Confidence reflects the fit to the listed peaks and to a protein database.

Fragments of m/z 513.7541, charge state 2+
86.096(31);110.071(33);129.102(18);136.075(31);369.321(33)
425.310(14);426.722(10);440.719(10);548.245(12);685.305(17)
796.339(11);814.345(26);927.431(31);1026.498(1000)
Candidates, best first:
1. VLEHHTYGA	99%
Mods: none | Chemical formula: C46H67N13O14 | Cleavages seen: 5 of 8 | From protein: GPI-anchor transamidase component GPAA1 (GPAA1, O43292) | Protein's organism: Homo sapiens
Fragment ions: [(86.096, "imm. L/I"), (110.071, "imm. H"), (136.075, "imm. Y"), (440.719, "b7 2+"), (548.245, "y5"), (685.305, "y6"), (796.339, "y7-H2O"), (814.345, "y7"), (927.431, "y8"), (1026.498, "precursor")]

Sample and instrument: The sample analysed here came from Homo sapiens. Experimental condition: run type: fraction series; strain: SK-N-MC expressing HLA-A*02:01; material: cells; health: Ewing sarcoma; treatment: untreated; extract: HLA class I peptides (bb7.2 immunoprecipitation); fraction: 10. Protease: none. The instrument used was Orbitrap Fusion.